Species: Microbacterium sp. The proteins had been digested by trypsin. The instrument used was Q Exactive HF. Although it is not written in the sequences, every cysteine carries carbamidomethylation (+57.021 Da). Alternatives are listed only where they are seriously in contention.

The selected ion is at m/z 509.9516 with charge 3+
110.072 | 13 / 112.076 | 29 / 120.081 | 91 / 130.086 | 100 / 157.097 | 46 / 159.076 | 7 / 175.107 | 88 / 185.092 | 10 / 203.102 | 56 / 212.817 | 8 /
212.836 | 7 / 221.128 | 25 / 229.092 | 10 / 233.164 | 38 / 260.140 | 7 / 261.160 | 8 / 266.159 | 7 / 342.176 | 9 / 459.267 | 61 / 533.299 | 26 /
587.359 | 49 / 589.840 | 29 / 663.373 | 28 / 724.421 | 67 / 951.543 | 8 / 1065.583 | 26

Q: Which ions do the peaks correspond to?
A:
110.072,imm. H
120.081,imm. F
175.107,a2
185.092,b2-H2O
203.102,b2
229.092,internal NN
233.164,internal FL-CO
261.160,internal FL
266.159,internal HK
342.176,internal LNN
459.267,y4
533.299,y9++
587.359,y5
589.840,y10++
663.373,y11++
724.421,y6
951.543,y8
1065.583,y9

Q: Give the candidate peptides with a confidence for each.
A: TTFLNNLHKGQVR
Conf.: 0.99
Other contenders: n/a

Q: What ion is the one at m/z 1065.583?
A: m/z 1065.583 represents y9, namely the last 9 residues (NNLHKGQVR), charge 1+.